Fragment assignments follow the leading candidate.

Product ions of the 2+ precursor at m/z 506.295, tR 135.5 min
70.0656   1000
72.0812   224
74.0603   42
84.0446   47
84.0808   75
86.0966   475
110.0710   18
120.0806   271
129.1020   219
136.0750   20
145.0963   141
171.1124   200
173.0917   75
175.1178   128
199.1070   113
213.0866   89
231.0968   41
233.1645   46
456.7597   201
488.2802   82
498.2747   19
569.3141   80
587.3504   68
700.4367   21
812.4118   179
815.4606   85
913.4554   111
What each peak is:
175.1178  y1 +R
488.2802  y4 +ALE
587.3504  y5 +V
700.4367  y6 +L
815.4606  y7 +D
456.7597  y8^2+ +P
171.1124  VA internal
213.0866  PD internal
70.0656  imm P
72.0812  imm V
84.0446  imm E-H2O
86.0966  imm L/I
Top hit: VPDLVALER (confidence 0.99)
Mods: none
Elemental formula: C45H78N12O14
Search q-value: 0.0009
Source protein: Chemotaxis protein (PP_4987, Q88D41)
Protein positions: 137-145
Precursor neutral mass: 1010.575 Da
Order not shown by the fragments: A6-E8

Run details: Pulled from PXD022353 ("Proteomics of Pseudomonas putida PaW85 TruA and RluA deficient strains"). The sample comes from Pseudomonas putida KT2440. Sample details: strain: PaW85 (KT2440 isogenic); material: whole cells; genotype: wild type; medium: M9 glucose + casamino acids; time: mid-log phase. The protein sample was treated with trypsin for digestion. Recorded on LTQ Orbitrap XL.